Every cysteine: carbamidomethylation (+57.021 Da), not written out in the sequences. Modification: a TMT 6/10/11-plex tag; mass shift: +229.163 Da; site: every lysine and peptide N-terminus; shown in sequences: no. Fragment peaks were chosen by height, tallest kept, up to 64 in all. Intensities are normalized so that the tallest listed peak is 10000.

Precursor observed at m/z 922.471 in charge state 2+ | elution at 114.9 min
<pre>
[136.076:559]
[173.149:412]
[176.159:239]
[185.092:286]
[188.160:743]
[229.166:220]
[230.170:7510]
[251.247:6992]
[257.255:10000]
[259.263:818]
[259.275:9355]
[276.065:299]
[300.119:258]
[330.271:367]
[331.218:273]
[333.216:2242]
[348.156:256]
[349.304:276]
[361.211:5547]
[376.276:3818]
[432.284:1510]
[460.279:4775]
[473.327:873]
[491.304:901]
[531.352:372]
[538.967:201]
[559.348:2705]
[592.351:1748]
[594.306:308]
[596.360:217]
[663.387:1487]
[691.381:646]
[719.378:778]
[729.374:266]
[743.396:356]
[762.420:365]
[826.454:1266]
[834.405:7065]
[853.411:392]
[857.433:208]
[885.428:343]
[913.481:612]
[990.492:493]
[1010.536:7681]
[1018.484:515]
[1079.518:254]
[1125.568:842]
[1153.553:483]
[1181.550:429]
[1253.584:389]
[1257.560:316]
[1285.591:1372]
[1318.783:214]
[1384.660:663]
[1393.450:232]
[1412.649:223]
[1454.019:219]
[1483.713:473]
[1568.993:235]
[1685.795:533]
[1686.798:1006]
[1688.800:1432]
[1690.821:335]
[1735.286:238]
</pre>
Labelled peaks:
376.276  y1
491.304  y2
592.351  y3
663.387  y4
826.454  y5
913.481  y6
1010.536  y7
1125.568  y8
1285.591  y9
1384.660  y10
361.211  b1
460.279  b2
559.348  b3
719.378  b4
834.405  b5
1018.484  b7
1181.550  b8
333.216  a1
432.284  a2
531.352  a3
691.381  a4
990.492  a7
1153.553  a8
185.092  internal-PS
276.065  internal-CD
300.119  internal-DPS
348.156  internal-PSY
136.076  Y immonium
230.170  whole tag
Rank 1: MVVCDPSYATDK
Match confidence: confident
Monoisotopic mass: 1842.9262 Da
Backbone bonds with an ion: 11 of 11
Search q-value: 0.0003
Precursor neutral mass: 1842.927 Da

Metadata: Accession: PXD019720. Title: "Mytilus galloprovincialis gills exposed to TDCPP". The sample was sourced from Mytilus galloprovincialis. Sample details: run type: fraction series; material: gills; mixed conditions: control, solvent control (acetone) and TDCPP 10 µg/L at 7 and 28 days; extract: high pH reversed-phase peptide fraction; fraction: fraction 4. The digest was prepared with trypsin. Acquisition instrument: LTQ Orbitrap Elite.